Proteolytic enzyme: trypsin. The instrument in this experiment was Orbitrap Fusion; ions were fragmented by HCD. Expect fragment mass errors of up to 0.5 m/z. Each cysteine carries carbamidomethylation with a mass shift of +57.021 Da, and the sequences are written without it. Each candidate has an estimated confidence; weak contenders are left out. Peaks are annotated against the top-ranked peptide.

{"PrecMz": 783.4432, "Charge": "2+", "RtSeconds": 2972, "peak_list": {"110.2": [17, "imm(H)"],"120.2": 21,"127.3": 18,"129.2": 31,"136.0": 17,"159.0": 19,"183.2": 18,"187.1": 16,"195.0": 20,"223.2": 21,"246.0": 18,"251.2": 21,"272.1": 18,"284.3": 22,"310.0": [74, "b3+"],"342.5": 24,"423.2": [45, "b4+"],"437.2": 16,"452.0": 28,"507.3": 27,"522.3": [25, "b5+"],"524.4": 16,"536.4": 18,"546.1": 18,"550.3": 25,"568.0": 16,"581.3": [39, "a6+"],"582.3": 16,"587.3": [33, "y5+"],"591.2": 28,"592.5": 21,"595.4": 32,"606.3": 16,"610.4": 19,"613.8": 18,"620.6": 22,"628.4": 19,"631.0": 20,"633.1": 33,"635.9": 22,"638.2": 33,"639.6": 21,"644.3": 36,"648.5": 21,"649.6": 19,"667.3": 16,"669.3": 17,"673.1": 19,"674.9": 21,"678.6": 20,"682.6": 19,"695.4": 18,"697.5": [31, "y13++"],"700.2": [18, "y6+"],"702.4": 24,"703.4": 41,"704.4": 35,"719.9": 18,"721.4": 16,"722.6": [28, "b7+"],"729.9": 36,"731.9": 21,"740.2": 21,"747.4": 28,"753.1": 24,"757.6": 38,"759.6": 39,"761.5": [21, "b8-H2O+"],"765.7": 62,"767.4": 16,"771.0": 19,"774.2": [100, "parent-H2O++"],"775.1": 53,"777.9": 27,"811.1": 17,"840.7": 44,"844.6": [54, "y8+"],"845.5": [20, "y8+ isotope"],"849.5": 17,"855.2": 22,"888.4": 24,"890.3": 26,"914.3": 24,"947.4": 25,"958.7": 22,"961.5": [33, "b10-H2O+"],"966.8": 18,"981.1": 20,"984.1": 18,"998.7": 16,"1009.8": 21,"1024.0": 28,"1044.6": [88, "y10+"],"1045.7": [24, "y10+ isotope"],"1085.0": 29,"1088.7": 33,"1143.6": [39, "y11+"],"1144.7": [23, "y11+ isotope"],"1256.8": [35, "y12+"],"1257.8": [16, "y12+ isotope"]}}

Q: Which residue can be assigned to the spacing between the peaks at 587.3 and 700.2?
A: gap=112.9; residue=leucine or isoleucine (L/I); residue mass=113.1

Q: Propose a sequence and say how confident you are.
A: TAHLVSIGSLQVANR (confident, 99%)

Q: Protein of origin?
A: Putative peptidase (KEC54_08320, A0A1P8QWQ3), residues 164 to 178.